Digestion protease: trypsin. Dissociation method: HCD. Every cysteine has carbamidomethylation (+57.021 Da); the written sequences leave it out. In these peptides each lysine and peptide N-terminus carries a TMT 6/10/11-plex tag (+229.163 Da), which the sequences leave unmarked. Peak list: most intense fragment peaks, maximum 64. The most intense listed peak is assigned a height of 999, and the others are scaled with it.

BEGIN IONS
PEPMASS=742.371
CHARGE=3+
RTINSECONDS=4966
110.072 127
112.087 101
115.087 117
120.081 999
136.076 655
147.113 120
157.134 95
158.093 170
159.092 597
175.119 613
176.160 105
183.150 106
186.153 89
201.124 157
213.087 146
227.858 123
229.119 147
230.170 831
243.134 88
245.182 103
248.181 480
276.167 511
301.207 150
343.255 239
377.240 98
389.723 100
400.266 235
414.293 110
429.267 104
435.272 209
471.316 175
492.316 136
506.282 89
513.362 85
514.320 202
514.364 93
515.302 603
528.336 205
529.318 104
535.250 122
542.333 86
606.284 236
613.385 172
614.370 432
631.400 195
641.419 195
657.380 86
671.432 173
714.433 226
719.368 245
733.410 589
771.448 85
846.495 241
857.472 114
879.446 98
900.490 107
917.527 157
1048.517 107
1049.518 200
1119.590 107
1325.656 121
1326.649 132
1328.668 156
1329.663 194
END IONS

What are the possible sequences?
1) IQFDLASDSNWLASGDTR (near certain)

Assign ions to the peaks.
y1: 175.119
y2: 276.167
y5: 535.250
y6: 606.284
y7: 719.368
b1: 343.255
b2: 471.316
b4: 733.410
b5: 846.495
b6: 917.527
b8: 1119.590
y1-NH3: 158.093
immonium R-NH3: 112.087
immonium F: 120.081
immonium W: 159.092
whole tag: 230.170

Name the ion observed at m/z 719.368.
That's y7 at m/z 719.368, in other words the last 7 residues (LASGDTR), charge 1+.